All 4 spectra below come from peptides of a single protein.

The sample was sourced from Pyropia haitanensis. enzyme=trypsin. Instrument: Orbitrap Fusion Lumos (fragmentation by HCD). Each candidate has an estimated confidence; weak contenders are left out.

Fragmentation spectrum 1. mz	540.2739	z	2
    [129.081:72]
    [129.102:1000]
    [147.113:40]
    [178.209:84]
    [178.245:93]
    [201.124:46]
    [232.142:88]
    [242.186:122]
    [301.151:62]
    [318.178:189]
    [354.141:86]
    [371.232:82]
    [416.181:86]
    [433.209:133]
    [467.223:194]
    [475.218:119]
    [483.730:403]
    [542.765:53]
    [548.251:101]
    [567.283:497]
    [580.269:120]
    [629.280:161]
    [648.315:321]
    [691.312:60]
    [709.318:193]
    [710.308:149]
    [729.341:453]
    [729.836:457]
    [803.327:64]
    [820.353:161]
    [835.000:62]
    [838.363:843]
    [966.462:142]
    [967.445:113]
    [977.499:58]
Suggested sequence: IKEEFDNGK
Reliability: 99%
Identified fragments:
    [129.081:72] ?
    [129.102:1000] y1-H2O
    [147.113:40] y1
    [178.209:84] ?
    [178.245:93] ?
    [201.124:46] ?
    [232.142:88] ?
    [242.186:122] b2
    [301.151:62] y3-NH3
    [318.178:189] y3
    [354.141:86] ?
    [371.232:82] b3
    [416.181:86] y4-NH3
    [433.209:133] y4
    [467.223:194] b8^2+
    [475.218:119] y8-NH3^2+
    [483.730:403] y8^2+
    [542.765:53] ?
    [548.251:101] ?
    [567.283:497] ?
    [580.269:120] y5
    [629.280:161] ?
    [648.315:321] ?
    [691.312:60] y6-H2O
    [709.318:193] y6
    [710.308:149] ?
    [729.341:453] ?
    [729.836:457] ?
    [803.327:64] ?
    [820.353:161] y7-H2O
    [835.000:62] ?
    [838.363:843] y7
    [966.462:142] y8
    [967.445:113] ?
    [977.499:58] ?

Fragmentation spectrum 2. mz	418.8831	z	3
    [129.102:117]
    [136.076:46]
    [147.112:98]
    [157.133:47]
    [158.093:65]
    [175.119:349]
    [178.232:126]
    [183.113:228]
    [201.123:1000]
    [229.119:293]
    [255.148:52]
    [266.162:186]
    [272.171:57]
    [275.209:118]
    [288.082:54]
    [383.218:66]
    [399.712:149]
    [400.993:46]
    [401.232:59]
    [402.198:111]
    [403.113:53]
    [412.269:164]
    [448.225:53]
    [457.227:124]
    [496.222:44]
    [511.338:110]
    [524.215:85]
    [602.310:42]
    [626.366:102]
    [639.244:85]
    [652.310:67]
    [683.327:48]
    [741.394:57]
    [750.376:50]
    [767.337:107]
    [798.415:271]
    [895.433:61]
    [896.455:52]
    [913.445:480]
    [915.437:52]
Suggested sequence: LDLDGDDVHKK
Reliability: 99%
Identified fragments:
    [129.102:117] y1-H2O
    [136.076:46] ?
    [147.112:98] y1
    [157.133:47] ?
    [158.093:65] ?
    [175.119:349] ?
    [178.232:126] ?
    [183.113:228] ?
    [201.123:1000] a2
    [229.119:293] b2
    [255.148:52] ?
    [266.162:186] HK internal
    [272.171:57] ?
    [275.209:118] y2
    [288.082:54] DGD internal
    [383.218:66] ?
    [399.712:149] y7^2+
    [400.993:46] ?
    [401.232:59] ?
    [402.198:111] ?
    [403.113:53] DGDD internal
    [412.269:164] y3
    [448.225:53] ?
    [457.227:124] b4
    [496.222:44] ?
    [511.338:110] y4
    [524.215:85] ?
    [602.310:42] ?
    [626.366:102] y5
    [639.244:85] ?
    [652.310:67] ?
    [683.327:48] ?
    [741.394:57] y6
    [750.376:50] ?
    [767.337:107] ?
    [798.415:271] y7
    [895.433:61] y8-H2O
    [896.455:52] ?
    [913.445:480] y8
    [915.437:52] ?

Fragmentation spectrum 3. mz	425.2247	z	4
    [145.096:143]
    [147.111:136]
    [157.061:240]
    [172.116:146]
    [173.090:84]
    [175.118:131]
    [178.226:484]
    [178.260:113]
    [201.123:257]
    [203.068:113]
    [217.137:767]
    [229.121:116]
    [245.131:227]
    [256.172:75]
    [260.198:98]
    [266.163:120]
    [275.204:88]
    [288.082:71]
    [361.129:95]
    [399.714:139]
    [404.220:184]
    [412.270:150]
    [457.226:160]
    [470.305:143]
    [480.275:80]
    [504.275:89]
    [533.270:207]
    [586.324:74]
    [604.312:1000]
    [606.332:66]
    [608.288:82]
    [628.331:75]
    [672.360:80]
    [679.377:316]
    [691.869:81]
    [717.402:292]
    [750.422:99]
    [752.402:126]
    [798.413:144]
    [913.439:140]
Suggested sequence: SDLKLDLDGDDVHKK
Reliability: 99%
Identified fragments:
    [145.096:143] ?
    [147.111:136] y1
    [157.061:240] ?
    [172.116:146] ?
    [173.090:84] ?
    [175.118:131] ?
    [178.226:484] ?
    [178.260:113] ?
    [201.123:257] ?
    [203.068:113] b2
    [217.137:767] ?
    [229.121:116] ?
    [245.131:227] ?
    [256.172:75] y4^2+
    [260.198:98] ?
    [266.163:120] ?
    [275.204:88] y2
    [288.082:71] ?
    [361.129:95] ?
    [399.714:139] y7^2+
    [404.220:184] ?
    [412.270:150] y3
    [457.226:160] y8^2+
    [470.305:143] ?
    [480.275:80] ?
    [504.275:89] ?
    [533.270:207] ?
    [586.324:74] ?
    [604.312:1000] ?
    [606.332:66] ?
    [608.288:82] ?
    [628.331:75] ?
    [672.360:80] b6
    [679.377:316] ?
    [691.869:81] y12^2+
    [717.402:292] ?
    [750.422:99] ?
    [752.402:126] ?
    [798.413:144] y7
    [913.439:140] y8

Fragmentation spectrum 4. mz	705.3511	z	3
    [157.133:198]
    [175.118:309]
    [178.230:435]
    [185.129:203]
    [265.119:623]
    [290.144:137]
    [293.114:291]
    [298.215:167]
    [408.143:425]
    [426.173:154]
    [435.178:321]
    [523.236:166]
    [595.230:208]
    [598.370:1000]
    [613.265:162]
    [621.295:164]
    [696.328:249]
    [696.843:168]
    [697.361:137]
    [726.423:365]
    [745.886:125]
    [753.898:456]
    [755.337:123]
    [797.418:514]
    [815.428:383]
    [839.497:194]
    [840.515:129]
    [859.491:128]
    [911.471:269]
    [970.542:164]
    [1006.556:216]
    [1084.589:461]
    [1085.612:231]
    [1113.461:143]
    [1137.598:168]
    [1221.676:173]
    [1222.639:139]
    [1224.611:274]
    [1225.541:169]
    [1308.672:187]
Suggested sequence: YEDISPTSHNMLQPLVNR
Reliability: 99%
Identified fragments:
    [157.133:198] ?
    [175.118:309] y1
    [178.230:435] ?
    [185.129:203] ?
    [265.119:623] a2
    [290.144:137] ?
    [293.114:291] b2
    [298.215:167] ?
    [408.143:425] b3
    [426.173:154] ?
    [435.178:321] ?
    [523.236:166] ?
    [595.230:208] ?
    [598.370:1000] y5
    [613.265:162] ?
    [621.295:164] ?
    [696.328:249] ?
    [696.843:168] y12-NH3^2+
    [697.361:137] ?
    [726.423:365] y6
    [745.886:125] ?
    [753.898:456] y13^2+
    [755.337:123] ?
    [797.418:514] y14^2+
    [815.428:383] ?
    [839.497:194] y7
    [840.515:129] ?
    [859.491:128] ?
    [911.471:269] y16^2+
    [970.542:164] y8
    [1006.556:216] ?
    [1084.589:461] y9
    [1085.612:231] ?
    [1113.461:143] ?
    [1137.598:168] ?
    [1221.676:173] y10
    [1222.639:139] ?
    [1224.611:274] ?
    [1225.541:169] ?
    [1308.672:187] y11

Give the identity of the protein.
Uncharacterized protein (I4F81_004902, A0ACC3BWU7, Pyropia yezoensis).

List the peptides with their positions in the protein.
YEDISPTSHNMLQPLVNR (65-82), SDLKLDLDGDDVHKK (107-121), LDLDGDDVHKK (111-121), IKEEFDNGK (122-130).

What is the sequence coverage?
28% (42 of 152 residues).